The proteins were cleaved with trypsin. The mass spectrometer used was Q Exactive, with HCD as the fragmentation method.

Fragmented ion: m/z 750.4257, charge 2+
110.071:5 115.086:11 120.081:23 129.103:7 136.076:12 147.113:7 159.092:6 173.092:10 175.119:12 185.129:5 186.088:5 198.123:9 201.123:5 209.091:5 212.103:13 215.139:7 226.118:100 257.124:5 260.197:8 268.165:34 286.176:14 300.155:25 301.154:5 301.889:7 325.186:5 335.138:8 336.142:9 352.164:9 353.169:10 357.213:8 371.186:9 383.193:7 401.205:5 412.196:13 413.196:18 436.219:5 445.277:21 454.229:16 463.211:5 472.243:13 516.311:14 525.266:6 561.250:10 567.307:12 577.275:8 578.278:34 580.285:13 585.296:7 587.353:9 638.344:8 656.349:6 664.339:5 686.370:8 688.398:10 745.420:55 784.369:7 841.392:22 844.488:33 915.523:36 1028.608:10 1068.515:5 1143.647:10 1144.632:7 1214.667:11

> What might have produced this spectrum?
ATIADLAVGTAAGQIK
P(correct): 0.99
Alternatives: none in contention

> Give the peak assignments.
y1-H2O at 129.103; y1 at 147.113; b2 at 173.092; int. IA at 185.129; int. GQ at 186.088; int. TI at 215.139; int. AGQ at 257.124; y2 at 260.197; b3-H2O at 268.165; b3 at 286.176; int. IAD at 300.155; b4 at 357.213; int. TIAD at 401.205; y4 at 445.277; b5-H2O at 454.229; b5 at 472.243; y5 at 516.311; b6-H2O at 567.307; y6 at 587.353; b7-H2O at 638.344; y7 at 688.398; y8 at 745.420; y9 at 844.488; y10 at 915.523; y11 at 1028.608; y12 at 1143.647; y13 at 1214.667

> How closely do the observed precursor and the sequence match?
We calculate m/z 750.4250, so the error is +0.9 ppm.

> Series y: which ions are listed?
y1, y2, y4, y5, y6, y7, y8, y9, y10, y11, y12 and y13.

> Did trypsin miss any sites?
Zero.